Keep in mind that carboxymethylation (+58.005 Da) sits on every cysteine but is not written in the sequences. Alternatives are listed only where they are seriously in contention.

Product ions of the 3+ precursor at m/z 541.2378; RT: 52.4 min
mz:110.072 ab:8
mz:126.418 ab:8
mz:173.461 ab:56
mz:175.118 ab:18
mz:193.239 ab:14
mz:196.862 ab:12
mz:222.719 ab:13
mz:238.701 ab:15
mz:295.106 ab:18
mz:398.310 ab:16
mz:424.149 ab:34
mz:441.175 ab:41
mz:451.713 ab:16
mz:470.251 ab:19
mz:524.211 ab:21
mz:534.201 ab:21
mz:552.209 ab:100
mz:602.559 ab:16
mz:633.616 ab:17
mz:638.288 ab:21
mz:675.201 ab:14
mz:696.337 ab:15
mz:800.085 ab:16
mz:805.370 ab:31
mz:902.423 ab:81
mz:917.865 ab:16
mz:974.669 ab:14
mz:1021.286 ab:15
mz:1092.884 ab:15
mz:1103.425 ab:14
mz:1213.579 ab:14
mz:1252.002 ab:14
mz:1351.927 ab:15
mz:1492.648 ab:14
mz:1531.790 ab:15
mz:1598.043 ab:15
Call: (+27.99)-HEEQPAPGYDTHGR (strong, 85%); or another sequence or form (very weak, 15%)
Elemental formula: C68H96N22O25; Precursor mass error: -0.1 ppm; Share of listed intensity explained: 46%; Bond coverage: 7 of 13; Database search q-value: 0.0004; Protein: Tight junction protein 1 (TJP1, Q07157); Protein positions: 1157-1170
Peak annotations: {"y1 +R": 175.118, "y4 +THG": 470.251, "y7 +GYD": 805.370, "y8 +P": 902.423, "y8(2+)": 451.713, "b2 +(+27.99)-HE": 295.106, "b3 +E": 424.149, "b4 +Q": 552.209, "b4-18": 534.201, "a4": 524.211, "imm(H)": 110.072}

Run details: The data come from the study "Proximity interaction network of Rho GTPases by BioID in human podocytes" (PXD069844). The sample is from Homo sapiens. The protease here was trypsin. Source instrument: Orbitrap Fusion.